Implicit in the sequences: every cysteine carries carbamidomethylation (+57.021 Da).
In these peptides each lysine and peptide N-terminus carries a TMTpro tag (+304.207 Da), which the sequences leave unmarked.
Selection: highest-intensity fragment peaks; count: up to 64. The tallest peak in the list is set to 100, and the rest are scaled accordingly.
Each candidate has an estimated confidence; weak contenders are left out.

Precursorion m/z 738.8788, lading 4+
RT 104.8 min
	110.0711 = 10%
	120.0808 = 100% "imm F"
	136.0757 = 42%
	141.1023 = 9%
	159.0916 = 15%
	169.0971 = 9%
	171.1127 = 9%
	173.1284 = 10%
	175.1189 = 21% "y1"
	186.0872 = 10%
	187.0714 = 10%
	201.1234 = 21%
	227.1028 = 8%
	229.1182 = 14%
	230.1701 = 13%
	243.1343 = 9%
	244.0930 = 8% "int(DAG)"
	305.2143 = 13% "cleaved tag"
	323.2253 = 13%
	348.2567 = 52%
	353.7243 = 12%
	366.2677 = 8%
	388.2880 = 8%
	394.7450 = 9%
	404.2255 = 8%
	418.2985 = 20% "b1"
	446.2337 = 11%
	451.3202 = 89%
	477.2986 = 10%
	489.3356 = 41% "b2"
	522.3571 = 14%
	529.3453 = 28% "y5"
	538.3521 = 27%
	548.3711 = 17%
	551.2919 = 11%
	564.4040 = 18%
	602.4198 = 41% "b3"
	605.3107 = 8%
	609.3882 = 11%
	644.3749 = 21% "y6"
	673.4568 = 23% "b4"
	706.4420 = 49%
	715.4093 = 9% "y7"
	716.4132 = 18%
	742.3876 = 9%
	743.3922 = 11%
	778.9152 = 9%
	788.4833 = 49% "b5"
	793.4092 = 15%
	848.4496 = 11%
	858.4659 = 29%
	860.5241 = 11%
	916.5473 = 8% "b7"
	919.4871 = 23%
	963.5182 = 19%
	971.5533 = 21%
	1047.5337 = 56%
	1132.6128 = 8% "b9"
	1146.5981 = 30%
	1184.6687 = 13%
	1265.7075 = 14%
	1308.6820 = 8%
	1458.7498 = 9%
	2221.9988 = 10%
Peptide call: LALADAGDTVEDANFVEAMADAGILR (prob. 90%)
Modifications: only the fixed ones
Elemental formula: C121[13C]7H207N31[15N]2O44S
Calculated monoisotopic mass: 2951.4871 Da
Precursor error: -0.3 ppm
Matched intensity: 31%
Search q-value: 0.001
From protein: Leucine--tRNA ligase, cytoplasmic (Lars1, Q5PPJ6)
Species: Rattus norvegicus
Observed mass: 2951.486 Da
Order not fixed by the main ion series: A6-G7, D8-T9, V10-M19, A22-L25

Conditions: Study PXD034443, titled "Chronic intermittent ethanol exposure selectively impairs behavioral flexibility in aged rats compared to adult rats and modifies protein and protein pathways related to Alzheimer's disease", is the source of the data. In terms of species, the sample is from Rattus norvegicus. The sample: material: hippocampus; time: young adult (8 weeks old at start); tmt mix: ethanol gavage and water gavage rats; fraction: 19. Enzyme used for proteolysis: trypsin. What were the spectra measured on? Q Exactive HF.